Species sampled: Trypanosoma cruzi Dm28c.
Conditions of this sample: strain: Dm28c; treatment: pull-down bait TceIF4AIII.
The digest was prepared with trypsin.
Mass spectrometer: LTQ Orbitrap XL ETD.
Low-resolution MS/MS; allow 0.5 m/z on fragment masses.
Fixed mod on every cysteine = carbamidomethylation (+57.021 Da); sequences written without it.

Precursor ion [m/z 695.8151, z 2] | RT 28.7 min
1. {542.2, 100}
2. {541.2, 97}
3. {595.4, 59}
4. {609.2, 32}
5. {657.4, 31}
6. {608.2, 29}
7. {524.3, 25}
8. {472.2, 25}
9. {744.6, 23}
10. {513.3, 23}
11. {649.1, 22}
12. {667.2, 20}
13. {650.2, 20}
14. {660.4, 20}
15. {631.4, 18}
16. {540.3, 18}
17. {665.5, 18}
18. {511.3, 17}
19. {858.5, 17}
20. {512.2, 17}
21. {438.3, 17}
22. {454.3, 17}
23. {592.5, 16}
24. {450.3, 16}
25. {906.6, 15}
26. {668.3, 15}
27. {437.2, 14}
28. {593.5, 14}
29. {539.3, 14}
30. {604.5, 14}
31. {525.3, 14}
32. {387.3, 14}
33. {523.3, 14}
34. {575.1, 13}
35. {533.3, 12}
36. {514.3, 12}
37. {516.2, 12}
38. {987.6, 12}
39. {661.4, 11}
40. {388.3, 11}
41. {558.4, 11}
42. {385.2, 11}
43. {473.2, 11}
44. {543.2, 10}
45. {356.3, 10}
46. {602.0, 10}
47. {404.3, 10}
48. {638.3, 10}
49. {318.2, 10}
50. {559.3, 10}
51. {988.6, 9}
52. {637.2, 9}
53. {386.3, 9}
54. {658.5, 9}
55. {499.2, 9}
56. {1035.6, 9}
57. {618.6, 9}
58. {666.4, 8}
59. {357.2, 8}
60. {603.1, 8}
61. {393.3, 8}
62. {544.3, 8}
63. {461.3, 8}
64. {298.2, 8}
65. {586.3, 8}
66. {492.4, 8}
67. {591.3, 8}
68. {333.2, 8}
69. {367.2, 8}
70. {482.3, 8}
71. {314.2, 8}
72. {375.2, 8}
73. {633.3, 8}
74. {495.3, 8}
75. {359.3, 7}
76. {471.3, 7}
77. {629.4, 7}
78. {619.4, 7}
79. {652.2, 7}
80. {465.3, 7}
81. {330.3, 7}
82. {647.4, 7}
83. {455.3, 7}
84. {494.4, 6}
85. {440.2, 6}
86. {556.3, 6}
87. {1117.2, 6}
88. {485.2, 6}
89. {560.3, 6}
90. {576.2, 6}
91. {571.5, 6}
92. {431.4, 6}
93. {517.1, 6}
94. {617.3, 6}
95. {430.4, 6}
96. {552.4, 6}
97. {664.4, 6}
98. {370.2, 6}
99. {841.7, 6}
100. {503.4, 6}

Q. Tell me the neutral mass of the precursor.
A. Neutral mass = 2 × (m/z − 1.00728) = 1389.616 Da.

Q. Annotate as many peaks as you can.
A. y3 356.3, y4 503.4, y6 657.4, y7 744.6, y8 858.5, y9 987.6, y9 2+ 494.4, y10 2+ 558.4, y11 2+ 602.0, b4 404.3, b5 533.3, b6 647.4, b10 1035.6, y5-H2O 542.2, b4-NH3 387.3, b5-NH3 516.2, b6-H2O 629.4, y5-H2O isotope 543.2, y6 isotope 658.5, y9 isotope 988.6

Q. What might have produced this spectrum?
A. TSSQENSPGFVTH
ID confidence: secure, 99%

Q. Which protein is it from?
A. ribose-phosphate diphosphokinase (TCDM_02935, V5BQA6), residues 378 to 390.

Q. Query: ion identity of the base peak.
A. mz=542.2; ion=y5-H2O; description=the last 5 residues (GFVTH), charge 1+ after loss of water

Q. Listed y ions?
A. y3, y4, y6, y7, y8, y9, y10 and y11.